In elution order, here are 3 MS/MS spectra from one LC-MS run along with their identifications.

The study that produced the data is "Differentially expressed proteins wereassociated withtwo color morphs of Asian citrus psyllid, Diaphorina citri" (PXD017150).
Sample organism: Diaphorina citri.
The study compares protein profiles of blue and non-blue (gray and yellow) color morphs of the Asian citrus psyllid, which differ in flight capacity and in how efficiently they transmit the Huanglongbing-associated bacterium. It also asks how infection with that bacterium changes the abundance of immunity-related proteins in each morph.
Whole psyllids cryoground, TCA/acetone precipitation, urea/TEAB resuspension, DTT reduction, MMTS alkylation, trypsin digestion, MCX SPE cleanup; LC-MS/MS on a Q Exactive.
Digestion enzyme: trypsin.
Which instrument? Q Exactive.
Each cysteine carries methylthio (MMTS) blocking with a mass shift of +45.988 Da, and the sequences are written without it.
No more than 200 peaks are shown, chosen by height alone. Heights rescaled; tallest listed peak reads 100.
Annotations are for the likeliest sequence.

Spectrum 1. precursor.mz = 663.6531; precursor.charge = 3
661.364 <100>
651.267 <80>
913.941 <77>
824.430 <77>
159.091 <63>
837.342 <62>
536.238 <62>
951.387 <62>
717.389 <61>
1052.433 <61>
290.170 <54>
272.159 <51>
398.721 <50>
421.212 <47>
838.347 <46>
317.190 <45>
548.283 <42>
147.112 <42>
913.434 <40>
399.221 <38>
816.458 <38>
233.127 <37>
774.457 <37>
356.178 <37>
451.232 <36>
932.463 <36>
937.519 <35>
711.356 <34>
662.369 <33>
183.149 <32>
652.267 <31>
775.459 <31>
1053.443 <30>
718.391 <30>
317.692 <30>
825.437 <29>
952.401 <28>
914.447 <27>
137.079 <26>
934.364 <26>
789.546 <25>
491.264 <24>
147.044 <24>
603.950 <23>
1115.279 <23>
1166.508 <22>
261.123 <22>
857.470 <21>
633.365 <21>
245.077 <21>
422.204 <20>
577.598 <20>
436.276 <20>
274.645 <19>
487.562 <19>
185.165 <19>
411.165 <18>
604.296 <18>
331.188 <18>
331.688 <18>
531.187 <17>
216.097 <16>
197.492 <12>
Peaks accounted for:
mz,ion
147.112,y(1)+
290.170,y(2)+
421.212,y(3)+
536.238,y(4)+
651.267,y(5)+
837.342,y(6)+
951.387,y(7)+
1052.433,y(8)+
913.434,y(15)++
261.123,b(2)+
711.356,b(6)+
356.178,b(6)++
824.430,b(7)+
937.519,b(8)+
272.159,y(2)-H2O+
137.079,y(2)-NH3++
934.364,y(7)-NH3+
233.127,a(2)+
216.097,internal TN
451.232,internal IE[+14.0157]HG
491.264,internal PIE[+14.0157]H
548.283,internal PIE[+14.0157]HG
661.364,internal PIE[+14.0157]HGI
159.091,imm W
652.267,y(5)+ iso1
662.369,internal PIE[+14.0157]HGI iso1
825.437,b(7)+ iso1
838.347,y(6)+ iso1
913.941,y(15)++ iso1
914.447,y(15)++ iso2
1053.443,y(8)+ iso1
Peptide: YPIE[+14.0157]HGIITNWDDME[+14.0157]K
Reliability: probable
Not ruled out: none

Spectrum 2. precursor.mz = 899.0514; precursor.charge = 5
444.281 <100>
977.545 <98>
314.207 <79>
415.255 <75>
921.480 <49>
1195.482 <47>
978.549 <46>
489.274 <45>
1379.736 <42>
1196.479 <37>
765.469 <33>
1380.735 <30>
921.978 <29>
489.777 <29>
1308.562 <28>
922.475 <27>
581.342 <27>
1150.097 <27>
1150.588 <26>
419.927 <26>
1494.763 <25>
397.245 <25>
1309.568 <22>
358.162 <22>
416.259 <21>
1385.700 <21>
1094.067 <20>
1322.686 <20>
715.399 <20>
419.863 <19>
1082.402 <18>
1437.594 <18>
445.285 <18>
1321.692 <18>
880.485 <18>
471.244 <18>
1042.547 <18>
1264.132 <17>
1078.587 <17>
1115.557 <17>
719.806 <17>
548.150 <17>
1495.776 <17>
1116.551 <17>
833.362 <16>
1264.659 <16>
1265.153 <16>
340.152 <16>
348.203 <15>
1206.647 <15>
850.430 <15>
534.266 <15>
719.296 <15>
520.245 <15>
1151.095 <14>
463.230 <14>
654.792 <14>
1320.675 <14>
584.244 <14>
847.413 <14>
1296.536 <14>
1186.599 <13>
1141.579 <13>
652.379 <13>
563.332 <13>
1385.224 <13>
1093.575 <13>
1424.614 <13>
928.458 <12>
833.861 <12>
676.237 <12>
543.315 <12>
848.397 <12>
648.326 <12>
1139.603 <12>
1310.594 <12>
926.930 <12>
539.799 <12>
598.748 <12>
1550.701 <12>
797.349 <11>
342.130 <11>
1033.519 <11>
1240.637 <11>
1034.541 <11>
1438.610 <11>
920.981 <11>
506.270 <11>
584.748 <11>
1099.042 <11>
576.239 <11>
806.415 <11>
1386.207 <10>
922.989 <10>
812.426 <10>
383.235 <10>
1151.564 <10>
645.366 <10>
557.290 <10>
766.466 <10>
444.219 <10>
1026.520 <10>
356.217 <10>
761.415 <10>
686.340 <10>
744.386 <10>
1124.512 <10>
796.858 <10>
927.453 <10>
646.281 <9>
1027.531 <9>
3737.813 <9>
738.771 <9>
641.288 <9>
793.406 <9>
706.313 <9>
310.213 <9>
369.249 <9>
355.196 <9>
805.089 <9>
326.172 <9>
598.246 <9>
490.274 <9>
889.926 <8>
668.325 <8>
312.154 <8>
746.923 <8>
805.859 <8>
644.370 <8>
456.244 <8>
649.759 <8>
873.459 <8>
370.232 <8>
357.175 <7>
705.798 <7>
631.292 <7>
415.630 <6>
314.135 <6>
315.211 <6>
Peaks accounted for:
mz,ion
444.281,y(4)+
581.342,y(5)+
652.379,y(6)+
765.469,y(7)+
383.235,y(7)++
880.485,y(8)+
977.545,y(9)+
489.274,y(9)++
1078.587,y(10)+
539.799,y(10)++
1379.736,y(13)+
1494.763,y(14)+
921.480,y(17)++
1042.547,y(19)++
1150.097,y(21)++
1206.647,y(22)++
1264.132,y(23)++
1320.675,y(24)++
1385.224,y(25)++
314.207,b(3)+
415.255,b(4)+
563.332,y(5)-H2O+
1141.579,y(21)-NH3++
397.245,b(4)-H2O+
796.858,b(14)-NH3++
314.135,internal TPD
326.172,internal PDL
340.152,internal ELD-H2O
342.130,internal PDE
348.203,internal PHI
356.217,internal LIE
357.175,internal DQL
358.162,internal ELD
456.244,internal LDLN
463.230,internal PHIN[+0.9840]
471.244,internal IELD
520.245,internal YDQL
534.266,internal PDLAH
548.150,internal PDEGC
315.211,b(3)+ iso1
416.259,b(4)+ iso1
445.285,y(4)+ iso1
489.777,y(9)++ iso1
766.466,y(7)+ iso1
921.978,y(17)++ iso1
922.475,y(17)++ iso2
978.549,y(9)+ iso1
1380.735,y(13)+ iso1
1495.776,y(14)+ iso1
Peptide: SLLTPDEGCKYDQLIELDLNTLEPHIN[+0.9840]GPFTPDLAHPISK
Reliability: probable
Not ruled out: none

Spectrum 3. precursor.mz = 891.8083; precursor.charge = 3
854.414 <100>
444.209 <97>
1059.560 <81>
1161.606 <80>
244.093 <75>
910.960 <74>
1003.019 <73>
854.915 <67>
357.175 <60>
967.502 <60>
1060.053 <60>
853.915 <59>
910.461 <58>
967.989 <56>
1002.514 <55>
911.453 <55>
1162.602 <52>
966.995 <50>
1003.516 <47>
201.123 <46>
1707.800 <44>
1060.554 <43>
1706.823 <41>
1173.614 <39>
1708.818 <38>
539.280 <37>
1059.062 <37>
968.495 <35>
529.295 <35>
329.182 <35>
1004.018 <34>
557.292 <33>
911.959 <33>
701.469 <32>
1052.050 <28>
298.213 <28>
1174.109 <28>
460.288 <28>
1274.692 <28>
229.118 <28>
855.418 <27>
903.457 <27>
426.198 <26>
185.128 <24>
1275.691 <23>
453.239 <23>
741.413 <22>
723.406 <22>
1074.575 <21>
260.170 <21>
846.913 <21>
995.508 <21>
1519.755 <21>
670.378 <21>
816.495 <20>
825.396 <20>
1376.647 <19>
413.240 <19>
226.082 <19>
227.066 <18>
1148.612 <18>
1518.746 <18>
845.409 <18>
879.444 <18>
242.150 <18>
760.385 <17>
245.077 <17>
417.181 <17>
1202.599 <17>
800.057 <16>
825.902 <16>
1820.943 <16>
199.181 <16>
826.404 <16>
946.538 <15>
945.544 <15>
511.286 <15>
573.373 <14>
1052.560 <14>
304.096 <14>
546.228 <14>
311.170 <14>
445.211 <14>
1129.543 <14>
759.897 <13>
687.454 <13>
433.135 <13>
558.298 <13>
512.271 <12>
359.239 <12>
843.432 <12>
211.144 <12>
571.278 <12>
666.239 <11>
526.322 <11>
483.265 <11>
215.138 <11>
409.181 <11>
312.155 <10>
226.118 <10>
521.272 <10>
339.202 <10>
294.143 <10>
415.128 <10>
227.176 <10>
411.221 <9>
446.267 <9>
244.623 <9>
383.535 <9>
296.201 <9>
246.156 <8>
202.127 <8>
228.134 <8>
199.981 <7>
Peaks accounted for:
mz,ion
260.170,y(2)+
359.239,y(3)+
460.288,y(4)+
573.373,y(5)+
701.469,y(6)+
816.495,y(7)+
945.544,y(8)+
1074.575,y(9)+
1161.606,y(10)+
1274.692,y(11)+
1518.746,y(13)+
759.897,y(13)++
825.396,y(14)++
1706.823,y(15)+
853.915,y(15)++
910.461,y(16)++
966.995,y(17)++
1002.514,y(18)++
1059.062,y(19)++
201.123,b(2)+
329.182,b(3)+
444.209,b(4)+
557.292,b(5)+
670.378,b(6)+
741.413,b(7)+
845.409,y(15)-NH3++
311.170,b(3)-H2O+
312.155,b(3)-NH3+
426.198,b(4)-H2O+
539.280,b(5)-H2O+
723.406,b(7)-H2O+
529.295,a(5)+
185.128,internal IA
199.181,internal II-CO
215.138,internal LT
227.066,internal DE-H2O
227.176,internal II
229.118,internal DI
242.150,internal LQ
244.093,internal QD
245.077,internal DE
298.213,internal IIA
304.096,internal GMD
357.175,internal LQD
413.240,internal DIIA
417.181,internal LGMD
433.135,internal GMDE
202.127,b(2)+ iso1
445.211,b(4)+ iso1
558.298,b(5)+ iso1
825.902,y(14)++ iso1
826.404,y(14)++ iso2
854.414,y(15)++ iso1
854.915,y(15)++ iso2
855.418,y(15)++ iso3
910.960,y(16)++ iso1
967.502,y(17)++ iso1
1003.019,y(18)++ iso1
1003.516,y(18)++ iso2
1004.018,y(18)++ iso3
1059.560,y(19)++ iso1
1060.053,y(19)++ iso2
1060.554,y(19)++ iso3
1162.602,y(10)+ iso1
1275.691,y(11)+ iso1
1519.755,y(13)+ iso1
Peptide: SLQDIIAILGMDELSEEDKLTVAR[+14.0157]
Reliability: probable
Not ruled out: none